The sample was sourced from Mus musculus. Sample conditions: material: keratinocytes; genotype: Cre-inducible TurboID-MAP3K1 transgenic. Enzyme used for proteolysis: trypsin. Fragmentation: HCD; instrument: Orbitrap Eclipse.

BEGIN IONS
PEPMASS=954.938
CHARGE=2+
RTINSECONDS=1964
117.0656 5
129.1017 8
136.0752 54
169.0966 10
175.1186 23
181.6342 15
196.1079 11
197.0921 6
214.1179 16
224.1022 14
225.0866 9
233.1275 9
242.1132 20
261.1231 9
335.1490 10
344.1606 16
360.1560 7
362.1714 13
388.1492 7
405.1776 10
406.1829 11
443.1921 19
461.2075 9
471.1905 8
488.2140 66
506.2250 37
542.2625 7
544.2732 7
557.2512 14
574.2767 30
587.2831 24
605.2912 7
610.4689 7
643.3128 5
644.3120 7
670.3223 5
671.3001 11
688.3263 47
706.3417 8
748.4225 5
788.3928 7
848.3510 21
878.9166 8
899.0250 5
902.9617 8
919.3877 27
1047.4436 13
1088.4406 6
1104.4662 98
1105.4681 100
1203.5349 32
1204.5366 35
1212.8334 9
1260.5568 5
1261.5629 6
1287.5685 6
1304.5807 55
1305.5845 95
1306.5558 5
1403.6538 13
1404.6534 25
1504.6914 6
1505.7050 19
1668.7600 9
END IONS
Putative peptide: (+57.02)-SPYTVTVGQAC(+57.02)NPAAC(+57.02)R
How sure: 0.75
Measured neutral mass: 1907.861 Da
Fragment annotation: {"y1": 175.1186, "y2": 335.1490, "y3": 406.1829, "y5": 574.2767, "y6": 688.3263, "y7": 848.3510, "y8": 919.3877, "y9": 1047.4436, "y10": 1104.4662, "y11": 1203.5349, "y12": 1304.5807, "y13": 1403.6538, "y14": 1504.6914, "b2": 242.1132, "b3": 405.1776, "b4": 506.2250, "b5": 605.2912, "b6": 706.3417, "y5-NH3": 557.2512, "y12-NH3": 1287.5685, "b2-H2O": 224.1022, "b4-H2O": 488.2140, "b5-H2O": 587.2831, "b11-NH3": 1204.5366, "a1": 117.0656, "a2": 214.1179, "PA internal": 169.0966, "PY-CO internal": 233.1275, "PY internal": 261.1231, "PYT-H2O internal": 344.1606, "PYT internal": 362.1714, "immonium Y": 136.0752, "y10+i": 1105.4681}